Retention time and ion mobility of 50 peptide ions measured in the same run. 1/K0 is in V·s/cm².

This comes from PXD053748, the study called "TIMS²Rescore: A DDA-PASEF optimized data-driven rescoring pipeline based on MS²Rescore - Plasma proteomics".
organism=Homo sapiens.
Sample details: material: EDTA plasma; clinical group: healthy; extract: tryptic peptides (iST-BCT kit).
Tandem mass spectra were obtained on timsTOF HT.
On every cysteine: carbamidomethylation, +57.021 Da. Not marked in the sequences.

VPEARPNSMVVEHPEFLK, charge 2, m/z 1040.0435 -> 1/K0 1.192, RT 43.8 min
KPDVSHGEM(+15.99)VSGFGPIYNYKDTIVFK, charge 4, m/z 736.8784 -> 1/K0 1.045, RT 48.3 min
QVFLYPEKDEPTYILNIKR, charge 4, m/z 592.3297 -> 1/K0 0.905, RT 48.9 min
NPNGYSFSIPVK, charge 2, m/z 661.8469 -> 1/K0 0.973, RT 47.4 min
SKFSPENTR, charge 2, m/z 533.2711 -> 1/K0 0.859, RT 7.9 min
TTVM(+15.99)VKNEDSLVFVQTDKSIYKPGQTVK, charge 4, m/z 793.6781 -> 1/K0 1.024, RT 45.4 min
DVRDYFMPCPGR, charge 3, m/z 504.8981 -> 1/K0 0.772, RT 46.6 min
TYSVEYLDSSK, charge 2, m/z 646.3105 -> 1/K0 0.960, RT 35.7 min
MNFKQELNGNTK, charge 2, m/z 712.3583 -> 1/K0 0.989, RT 24.8 min
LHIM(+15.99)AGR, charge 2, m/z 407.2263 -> 1/K0 0.760, RT 10.5 min
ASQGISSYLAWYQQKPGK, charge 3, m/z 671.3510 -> 1/K0 0.919, RT 48.4 min
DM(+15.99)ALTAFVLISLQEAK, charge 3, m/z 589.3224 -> 1/K0 0.919, RT 52.4 min
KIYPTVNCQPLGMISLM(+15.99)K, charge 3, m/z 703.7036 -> 1/K0 0.900, RT 48.9 min
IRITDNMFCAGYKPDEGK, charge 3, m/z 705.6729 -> 1/K0 0.981, RT 44.6 min
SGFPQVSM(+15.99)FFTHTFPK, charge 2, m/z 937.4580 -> 1/K0 1.227, RT 51.2 min
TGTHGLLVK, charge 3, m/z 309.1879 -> 1/K0 0.718, RT 15.8 min
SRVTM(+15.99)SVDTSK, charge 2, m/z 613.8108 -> 1/K0 0.942, RT 6.8 min
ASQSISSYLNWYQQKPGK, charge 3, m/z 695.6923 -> 1/K0 0.936, RT 48.2 min
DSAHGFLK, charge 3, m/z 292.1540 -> 1/K0 0.686, RT 16.8 min
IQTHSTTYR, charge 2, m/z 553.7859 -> 1/K0 0.888, RT 6.6 min
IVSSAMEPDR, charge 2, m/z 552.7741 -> 1/K0 0.841, RT 19.0 min
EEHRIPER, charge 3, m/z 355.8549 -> 1/K0 0.698, RT 6.1 min
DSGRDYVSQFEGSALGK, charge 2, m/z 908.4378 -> 1/K0 1.135, RT 45.8 min
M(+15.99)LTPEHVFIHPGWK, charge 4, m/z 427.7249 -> 1/K0 0.797, RT 45.4 min
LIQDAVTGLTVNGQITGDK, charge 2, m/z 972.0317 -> 1/K0 1.171, RT 48.3 min
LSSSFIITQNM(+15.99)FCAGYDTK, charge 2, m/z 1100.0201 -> 1/K0 1.236, RT 49.7 min
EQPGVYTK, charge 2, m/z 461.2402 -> 1/K0 0.818, RT 10.0 min
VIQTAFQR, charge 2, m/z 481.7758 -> 1/K0 0.803, RT 24.9 min
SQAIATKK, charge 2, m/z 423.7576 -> 1/K0 0.771, RT 2.2 min
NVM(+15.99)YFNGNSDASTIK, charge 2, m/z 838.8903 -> 1/K0 1.046, RT 33.8 min
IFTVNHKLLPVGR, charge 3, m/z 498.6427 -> 1/K0 0.878, RT 43.7 min
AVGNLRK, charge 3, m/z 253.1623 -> 1/K0 0.622, RT 5.9 min
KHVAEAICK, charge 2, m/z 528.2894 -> 1/K0 0.851, RT 6.0 min
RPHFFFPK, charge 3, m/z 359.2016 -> 1/K0 0.728, RT 33.3 min
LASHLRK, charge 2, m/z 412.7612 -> 1/K0 0.777, RT 5.0 min
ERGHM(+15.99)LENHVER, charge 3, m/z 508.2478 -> 1/K0 0.788, RT 6.0 min
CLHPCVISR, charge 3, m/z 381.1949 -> 1/K0 0.768, RT 19.8 min
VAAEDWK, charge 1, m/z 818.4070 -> 1/K0 1.096, RT 15.9 min
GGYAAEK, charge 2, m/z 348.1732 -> 1/K0 0.744, RT 3.2 min
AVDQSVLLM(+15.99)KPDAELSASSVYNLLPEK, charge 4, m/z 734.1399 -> 1/K0 1.014, RT 51.2 min
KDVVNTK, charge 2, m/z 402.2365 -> 1/K0 0.746, RT 2.6 min
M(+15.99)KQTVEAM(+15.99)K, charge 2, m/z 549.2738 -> 1/K0 0.847, RT 3.5 min
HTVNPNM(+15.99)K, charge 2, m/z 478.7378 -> 1/K0 0.814, RT 1.9 min
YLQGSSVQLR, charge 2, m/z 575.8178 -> 1/K0 0.898, RT 29.4 min
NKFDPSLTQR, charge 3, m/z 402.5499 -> 1/K0 0.743, RT 21.5 min
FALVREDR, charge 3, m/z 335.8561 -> 1/K0 0.708, RT 23.9 min
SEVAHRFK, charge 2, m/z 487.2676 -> 1/K0 0.838, RT 6.0 min
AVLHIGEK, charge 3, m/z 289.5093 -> 1/K0 0.695, RT 18.4 min
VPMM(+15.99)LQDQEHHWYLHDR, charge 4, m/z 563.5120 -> 1/K0 0.805, RT 40.6 min
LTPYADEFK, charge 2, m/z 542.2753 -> 1/K0 0.880, RT 36.4 min